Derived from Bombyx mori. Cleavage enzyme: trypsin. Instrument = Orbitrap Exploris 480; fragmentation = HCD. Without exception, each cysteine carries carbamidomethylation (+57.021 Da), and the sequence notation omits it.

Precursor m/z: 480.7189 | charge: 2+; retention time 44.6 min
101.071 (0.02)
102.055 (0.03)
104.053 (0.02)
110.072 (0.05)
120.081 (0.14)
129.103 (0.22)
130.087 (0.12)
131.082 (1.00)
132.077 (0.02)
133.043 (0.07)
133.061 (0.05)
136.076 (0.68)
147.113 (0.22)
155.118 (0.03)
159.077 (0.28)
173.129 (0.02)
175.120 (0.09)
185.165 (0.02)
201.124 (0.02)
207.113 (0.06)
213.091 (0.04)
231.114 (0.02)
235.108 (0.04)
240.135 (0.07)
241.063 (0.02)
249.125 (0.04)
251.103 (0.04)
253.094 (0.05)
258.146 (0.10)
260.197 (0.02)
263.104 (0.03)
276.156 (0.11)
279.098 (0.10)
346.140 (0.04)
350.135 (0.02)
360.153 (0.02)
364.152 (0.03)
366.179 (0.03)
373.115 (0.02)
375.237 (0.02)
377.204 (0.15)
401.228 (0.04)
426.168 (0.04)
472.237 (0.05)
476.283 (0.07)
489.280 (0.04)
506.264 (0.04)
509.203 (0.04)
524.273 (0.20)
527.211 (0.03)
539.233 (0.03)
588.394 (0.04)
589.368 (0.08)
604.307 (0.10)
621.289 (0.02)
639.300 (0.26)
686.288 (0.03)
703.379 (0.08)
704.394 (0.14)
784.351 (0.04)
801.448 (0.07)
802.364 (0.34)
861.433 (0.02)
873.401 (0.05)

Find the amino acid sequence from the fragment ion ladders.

The uncharged mass of the precursor at m/z 480.7189 (2+) is 959.423 Da.

y ladder, read from the C-terminal end, beginning with water plus a proton (19.018):
y1 147.113: +128.095 = K
y2 276.156: +129.043 = E
y3 377.204: +101.048 = T
y4 524.273: +147.069 = F
y5 639.300: +115.027 = D
y6 802.364: +163.064 = Y
y7 873.401: +71.037 = A
Taking the last y ion from MH+ leaves 87.03 = S

We match the spectrum to SAYDFTEK, calculated mass 959.424 Da.

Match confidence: 99%
What each peak is: 131.082 is a_2; 136.076 is immonium Y; 802.364 is y_6; 159.077 is b_2; 639.300 is y_5; 129.103 is y_1-H2O; 147.113 is y_1; 524.273 is y_4; 377.204 is y_3; 120.081 is immonium F; 130.087 is y_1-NH3; 276.156 is y_2; 258.146 is y_2-H2O; 279.098 is internal YD; 207.113 is internal AY-CO; 873.401 is y_7; 346.140 is internal DFT-H2O; 235.108 is internal AY; 426.168 is internal YDF; 249.125 is internal FT; 784.351 is y_6-H2O; 506.264 is y_4-H2O; 251.103 is internal YD-CO; 527.211 is internal YDFT; 263.104 is internal DF; 364.152 is internal DFT; 102.055 is immonium E; 231.114 is internal FT-H2O; 621.289 is y_5-H2O; 350.135 is internal AYD